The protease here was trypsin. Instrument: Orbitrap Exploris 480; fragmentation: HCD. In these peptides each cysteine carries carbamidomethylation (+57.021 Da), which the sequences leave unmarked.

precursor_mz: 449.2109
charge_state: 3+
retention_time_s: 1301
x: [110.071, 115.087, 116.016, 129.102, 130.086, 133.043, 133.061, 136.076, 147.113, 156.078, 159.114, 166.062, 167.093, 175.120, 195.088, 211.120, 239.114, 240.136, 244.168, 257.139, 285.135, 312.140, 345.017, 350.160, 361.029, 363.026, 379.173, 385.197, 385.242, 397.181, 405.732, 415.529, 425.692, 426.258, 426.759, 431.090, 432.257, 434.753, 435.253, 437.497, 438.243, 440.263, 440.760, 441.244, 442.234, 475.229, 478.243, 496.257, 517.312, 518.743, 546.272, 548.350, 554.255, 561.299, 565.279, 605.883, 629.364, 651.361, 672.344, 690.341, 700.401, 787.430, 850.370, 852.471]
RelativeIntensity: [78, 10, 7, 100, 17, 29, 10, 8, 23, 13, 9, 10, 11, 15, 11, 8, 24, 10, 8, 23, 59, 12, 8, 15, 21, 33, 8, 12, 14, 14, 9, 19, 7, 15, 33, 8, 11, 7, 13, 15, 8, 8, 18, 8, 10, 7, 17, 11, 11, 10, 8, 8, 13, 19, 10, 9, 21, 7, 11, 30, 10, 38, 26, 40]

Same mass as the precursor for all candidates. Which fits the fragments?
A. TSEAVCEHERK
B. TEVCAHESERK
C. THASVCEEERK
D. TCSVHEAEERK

Best fit: C
b and y ions matched in the spectrum: 2 for A, 2 for B, 12 for C and 3 for D.

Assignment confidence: 0.99
Fragment ions: imm. H 110.071, y1-H2O+ 129.102, y1-NH3+ 130.086, imm. C(cam) 133.043, y1+ 147.113, a2+ 211.120, b2+ 239.114, b4-H2O+ 379.173, b4+ 397.181, y10+++ 415.529, y6++ 425.692, y3+ 432.257, y7++ 475.229, b5-H2O+ 478.243, b5+ 496.257, y8++ 518.743, y9++ 554.255, y4+ 561.299, y5-H2O+ 672.344, y5+ 690.341, y6+ 850.370